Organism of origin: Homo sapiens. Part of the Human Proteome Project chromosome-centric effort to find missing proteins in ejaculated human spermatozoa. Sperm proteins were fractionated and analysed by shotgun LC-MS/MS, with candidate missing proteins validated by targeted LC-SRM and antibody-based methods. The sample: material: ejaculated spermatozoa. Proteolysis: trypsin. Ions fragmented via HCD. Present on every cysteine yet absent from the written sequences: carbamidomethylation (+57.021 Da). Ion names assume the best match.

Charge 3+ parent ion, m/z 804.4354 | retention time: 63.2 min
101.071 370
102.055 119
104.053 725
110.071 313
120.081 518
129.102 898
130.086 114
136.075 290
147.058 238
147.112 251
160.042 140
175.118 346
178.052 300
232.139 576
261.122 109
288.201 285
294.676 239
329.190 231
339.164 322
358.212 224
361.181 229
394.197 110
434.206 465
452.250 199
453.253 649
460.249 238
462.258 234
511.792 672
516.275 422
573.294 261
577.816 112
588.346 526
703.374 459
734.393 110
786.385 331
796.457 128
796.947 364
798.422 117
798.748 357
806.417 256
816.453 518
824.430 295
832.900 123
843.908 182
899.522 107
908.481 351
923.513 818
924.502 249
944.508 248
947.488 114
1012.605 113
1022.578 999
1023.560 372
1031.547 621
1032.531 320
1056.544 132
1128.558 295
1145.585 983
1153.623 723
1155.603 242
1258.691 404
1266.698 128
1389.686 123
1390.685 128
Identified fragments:
| m/z | ion |
|---|---|
| 175.118 | y1 +R |
| 232.139 | y2 +G |
| 361.181 | y3 +E |
| 460.249 | y4 +V |
| 588.346 | y5 +K |
| 294.676 | y5^2 |
| 703.374 | y6 +D |
| 816.453 | y7 +L |
| 944.508 | y8 +Q |
| 1031.547 | y9 +S |
| 516.275 | y9^2 |
| 1145.585 | y10 +N |
| 573.294 | y10^2 |
| 923.513 | b8 |
| 462.258 | b8^2 |
| 1022.578 | b9 +V |
| 511.792 | b9^2 |
| 1153.623 | b10 +M |
| 1266.698 | b11 +I |
| 734.393 | b13^2 +NS |
| 798.422 | b14^2 +Q |
| 1128.558 | y10-NH3 |
| 453.253 | b8-H2O^2 |
| 798.748 | precursor-NH3^3 |
| 101.071 | Imm-Q |
| 102.055 | Imm-E |
| 104.053 | Imm-M |
Proposed peptide: RPIPLCSVVMINSQLDKVEGR (near certain, 99%)
Chemical formula: C103H179N31O31S2
Theoretical neutral mass: 2410.2825 Da
Mass error: +0.8 ppm
Source protein: Acyl-coenzyme A thioesterase THEM4 (THEM4, Q5T1C6)
Location: 186-206
Species: Homo sapiens
Neutral mass: 2410.284 Da
Residues the ladder does not order: R1-V8